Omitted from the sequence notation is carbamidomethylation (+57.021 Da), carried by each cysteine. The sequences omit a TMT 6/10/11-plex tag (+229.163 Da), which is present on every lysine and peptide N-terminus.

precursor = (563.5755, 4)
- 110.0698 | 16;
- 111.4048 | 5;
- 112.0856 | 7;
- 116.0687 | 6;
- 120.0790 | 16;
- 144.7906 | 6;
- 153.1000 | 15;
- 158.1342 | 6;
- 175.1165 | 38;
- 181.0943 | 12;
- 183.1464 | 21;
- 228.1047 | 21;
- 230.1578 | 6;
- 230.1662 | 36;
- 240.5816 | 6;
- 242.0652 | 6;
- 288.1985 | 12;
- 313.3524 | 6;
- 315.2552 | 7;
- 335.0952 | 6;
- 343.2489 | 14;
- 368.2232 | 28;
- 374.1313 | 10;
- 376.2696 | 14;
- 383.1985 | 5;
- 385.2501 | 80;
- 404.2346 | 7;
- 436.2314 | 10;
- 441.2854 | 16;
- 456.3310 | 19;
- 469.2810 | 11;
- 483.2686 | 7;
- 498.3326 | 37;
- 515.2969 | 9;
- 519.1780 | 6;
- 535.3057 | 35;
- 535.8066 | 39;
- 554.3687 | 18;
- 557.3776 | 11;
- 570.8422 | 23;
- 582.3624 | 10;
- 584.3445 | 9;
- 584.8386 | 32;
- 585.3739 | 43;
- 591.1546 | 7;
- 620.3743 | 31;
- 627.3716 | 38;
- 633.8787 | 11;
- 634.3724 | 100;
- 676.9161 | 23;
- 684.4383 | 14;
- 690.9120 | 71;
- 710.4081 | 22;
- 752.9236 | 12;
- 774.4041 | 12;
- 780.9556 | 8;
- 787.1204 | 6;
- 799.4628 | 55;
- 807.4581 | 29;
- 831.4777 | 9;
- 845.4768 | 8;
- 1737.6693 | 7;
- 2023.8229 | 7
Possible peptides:
  LLEVDNRVVLPM(ox)ELPIR (prob. 99%)
Modified residues: oxidation on M12
Theoretical neutral mass: 2250.2973 Da
Intensity explained: 67%
Backbone bonds with an ion: 15 of 16
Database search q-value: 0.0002
Precursor neutral mass: 2250.273 Da
Identified fragments: y_1 at 175.1165, y_2 at 288.1985, y_3 at 385.2501, y_4 at 498.3326, y_5 at 627.3716, y_6 at 774.4041, y_7²⁺ at 436.2314, b_1 at 343.2489, b_2 at 456.3310, b_3 at 585.3739, b_4 at 684.4383, b_5 at 799.4628, b_7²⁺ at 535.3057, b_8²⁺ at 584.8386, b_9²⁺ at 634.3724, b_10²⁺ at 690.9120, y_3-NH3 at 368.2232, y_6-CH4SO at 710.4081, y_7-CH4SO at 807.4581, y_7-CH4SO²⁺ at 404.2346, a_1 at 315.2552, a_3 at 557.3776, internal PM(ox)E at 374.1313, internal NRVV at 469.2810, R-NH3 immonium at 112.0856, intact tag at 230.1662, b_7²⁺ 13C at 535.8066

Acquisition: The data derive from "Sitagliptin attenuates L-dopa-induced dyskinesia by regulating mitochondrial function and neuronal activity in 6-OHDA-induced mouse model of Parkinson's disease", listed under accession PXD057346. Species of origin: Mus musculus. Sample conditions: run type: fraction series; material: striatum; mixed conditions: vehicle + L-dopa and sitagliptin + L-dopa; fraction: fraction 09. Proteins were cut into peptides with trypsin. Peptides were fragmented with HCD and the spectra were recorded on Orbitrap Exploris 240.